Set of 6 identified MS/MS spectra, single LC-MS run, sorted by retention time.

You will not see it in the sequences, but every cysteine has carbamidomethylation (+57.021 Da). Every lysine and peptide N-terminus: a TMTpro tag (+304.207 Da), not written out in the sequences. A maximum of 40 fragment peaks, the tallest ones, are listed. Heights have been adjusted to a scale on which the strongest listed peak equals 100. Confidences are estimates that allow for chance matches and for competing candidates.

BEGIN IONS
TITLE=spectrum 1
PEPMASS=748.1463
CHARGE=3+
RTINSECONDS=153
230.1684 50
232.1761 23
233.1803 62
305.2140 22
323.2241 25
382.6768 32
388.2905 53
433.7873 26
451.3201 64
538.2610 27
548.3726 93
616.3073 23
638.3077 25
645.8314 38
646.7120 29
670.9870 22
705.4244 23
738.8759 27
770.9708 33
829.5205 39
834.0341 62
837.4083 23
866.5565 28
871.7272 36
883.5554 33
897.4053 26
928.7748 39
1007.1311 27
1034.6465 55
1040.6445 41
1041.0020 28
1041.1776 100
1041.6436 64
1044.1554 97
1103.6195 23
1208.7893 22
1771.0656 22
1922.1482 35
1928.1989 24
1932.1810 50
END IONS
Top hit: KEPAVEKPK
Probability correct: 98%
Cleavages seen: 4 of 8
Source protein: Neurofilament heavy polypeptide (NEFH, P12036)
Location: 878-886
Order not fixed by the main ion series: K1-E2, P3-A4, V5-K7
Ions assigned: 305.2140 -> intact tag | 433.7873 -> b2++ | 451.3201 -> y1 | 548.3726 -> y2 | 866.5565 -> b2 | 1034.6465 -> b4 | 1208.7893 -> y5

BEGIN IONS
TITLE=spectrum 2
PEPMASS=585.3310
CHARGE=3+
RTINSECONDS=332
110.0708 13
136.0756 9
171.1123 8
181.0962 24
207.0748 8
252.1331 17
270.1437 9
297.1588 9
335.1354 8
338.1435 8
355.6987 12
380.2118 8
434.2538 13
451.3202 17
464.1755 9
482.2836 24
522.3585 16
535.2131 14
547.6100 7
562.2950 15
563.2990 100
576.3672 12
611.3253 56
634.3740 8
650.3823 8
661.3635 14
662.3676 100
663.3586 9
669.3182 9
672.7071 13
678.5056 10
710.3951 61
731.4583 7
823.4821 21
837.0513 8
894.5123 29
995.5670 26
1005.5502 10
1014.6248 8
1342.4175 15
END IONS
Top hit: EEVPTALVEAHVR
Probability correct: 99%
Cleavages seen: 9 of 12
Source protein: SWI/SNF complex subunit SMARCC2 (SMARCC2, Q8TAQ2)
Location: 705-717
Order not fixed by the main ion series: A10-R13
Ions assigned: 110.0708 -> imm. H | 252.1331 -> internal PTA-H2O | 270.1437 -> internal PTA | 297.1588 -> y5-H2O++ | 338.1435 -> internal EAH | 355.6987 -> y6++ | 434.2538 -> b1 | 482.2836 -> y4 | 563.2990 -> b2 | 611.3253 -> y5 | 634.3740 -> a3 | 662.3676 -> b3 | 710.3951 -> y6 | 823.4821 -> y7 | 894.5123 -> y8 | 995.5670 -> y9

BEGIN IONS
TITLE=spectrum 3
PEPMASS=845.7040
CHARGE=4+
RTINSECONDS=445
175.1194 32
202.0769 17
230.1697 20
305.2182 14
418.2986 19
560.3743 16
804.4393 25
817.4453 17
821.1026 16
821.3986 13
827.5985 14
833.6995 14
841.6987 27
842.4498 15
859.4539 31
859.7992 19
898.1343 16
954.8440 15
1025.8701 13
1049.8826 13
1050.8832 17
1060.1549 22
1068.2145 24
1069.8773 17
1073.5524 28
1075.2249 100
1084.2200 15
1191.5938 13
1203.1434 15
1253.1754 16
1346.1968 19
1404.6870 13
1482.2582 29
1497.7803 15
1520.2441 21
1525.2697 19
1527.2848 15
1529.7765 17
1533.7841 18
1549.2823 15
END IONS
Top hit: LAAEDATNEKQALQGEREGLEETLR
Probability correct: 90%
Cleavages seen: 9 of 24
Source protein: Neurofilament light polypeptide (NEFL, P07196)
Location: 148-172
Order not fixed by the main ion series: T7-A12, L13-E18, G19-E21, E22-L24
Ions assigned: 175.1194 -> y1 | 418.2986 -> b1 | 560.3743 -> b3 | 804.4393 -> b5 | 817.4453 -> y7 | 859.4539 -> y20+++ | 954.8440 -> b21+++ | 1073.5524 -> b8-NH3 | 1253.1754 -> y19++ | 1346.1968 -> y21++ | 1529.7765 -> y13

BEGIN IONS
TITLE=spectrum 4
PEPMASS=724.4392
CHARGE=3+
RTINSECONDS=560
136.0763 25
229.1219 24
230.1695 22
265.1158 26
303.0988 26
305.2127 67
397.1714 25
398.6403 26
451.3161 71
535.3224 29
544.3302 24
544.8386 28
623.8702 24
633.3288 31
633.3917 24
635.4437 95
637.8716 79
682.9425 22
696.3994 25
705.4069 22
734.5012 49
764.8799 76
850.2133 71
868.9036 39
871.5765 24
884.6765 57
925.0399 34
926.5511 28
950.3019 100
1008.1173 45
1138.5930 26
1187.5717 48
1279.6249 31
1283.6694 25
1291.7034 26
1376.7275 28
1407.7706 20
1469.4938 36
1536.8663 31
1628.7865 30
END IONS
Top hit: KYTSWYVALK
Probability correct: 99%
Cleavages seen: 5 of 9
Source protein: Fibroblast growth factor 2 (FGF2, P09038)
Location: 252-261
Order not fixed by the main ion series: K1-S4, A8-L9
Ions assigned: 136.0763 -> imm. Y | 305.2127 -> intact tag | 451.3161 -> y1 | 544.8386 -> b4++ | 635.4437 -> y3 | 637.8716 -> b5++ | 734.5012 -> y4 | 1536.8663 -> b7

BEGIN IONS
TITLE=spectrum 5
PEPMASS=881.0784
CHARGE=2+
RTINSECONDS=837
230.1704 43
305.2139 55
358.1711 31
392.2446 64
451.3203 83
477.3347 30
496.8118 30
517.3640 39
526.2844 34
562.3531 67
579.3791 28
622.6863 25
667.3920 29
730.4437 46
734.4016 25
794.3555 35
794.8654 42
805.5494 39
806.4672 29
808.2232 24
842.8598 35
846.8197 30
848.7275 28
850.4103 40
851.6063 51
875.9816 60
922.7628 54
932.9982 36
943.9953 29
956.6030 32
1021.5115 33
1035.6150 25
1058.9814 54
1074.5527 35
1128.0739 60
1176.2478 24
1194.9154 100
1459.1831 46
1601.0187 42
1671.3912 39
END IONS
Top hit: SLGPALLLLQK
Probability correct: 99%
Cleavages seen: 6 of 10
Source protein: Matrix metalloproteinase-9 (MMP9, P14780)
Location: 66-76
Order not fixed by the main ion series: L2-G3, P4-A5
Ions assigned: 305.2139 -> intact tag | 392.2446 -> b1 | 451.3203 -> y1 | 477.3347 -> a2 | 562.3531 -> b3 | 579.3791 -> y2 | 730.4437 -> b5 | 805.5494 -> y4 | 956.6030 -> b7

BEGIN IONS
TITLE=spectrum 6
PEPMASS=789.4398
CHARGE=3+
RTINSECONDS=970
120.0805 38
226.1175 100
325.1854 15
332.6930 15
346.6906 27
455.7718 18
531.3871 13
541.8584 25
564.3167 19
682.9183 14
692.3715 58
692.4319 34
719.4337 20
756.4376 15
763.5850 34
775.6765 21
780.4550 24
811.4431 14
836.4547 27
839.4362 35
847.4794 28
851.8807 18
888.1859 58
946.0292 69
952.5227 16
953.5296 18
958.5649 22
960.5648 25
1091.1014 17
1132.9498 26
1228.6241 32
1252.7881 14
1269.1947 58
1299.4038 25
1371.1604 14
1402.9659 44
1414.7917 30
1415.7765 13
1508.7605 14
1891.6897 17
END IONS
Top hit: CVQFLPQVMPTFLNVIR
Probability correct: 90%
Cleavages seen: 4 of 16
Source protein: Serine/threonine-protein kinase mTOR (MTOR, P42345)
Location: 986-1002
Order not fixed by the main ion series: C1-V2, P6-R17
Ions assigned: 120.0805 -> imm. F | 564.3167 -> b2 | 692.3715 -> b3 | 811.4431 -> a4 | 839.4362 -> b4 | 952.5227 -> b5 | 953.5296 -> b5 isotope | 1414.7917 -> y12

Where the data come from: The sample comes from Homo sapiens. Conditions of this sample: run type: fraction series; material: spinal cord tissue; extract: high-pH reversed-phase peptide fraction; fraction: 54. Digestion was done with trypsin. The instrument in this experiment was Orbitrap Astral; ions were fragmented by HCD.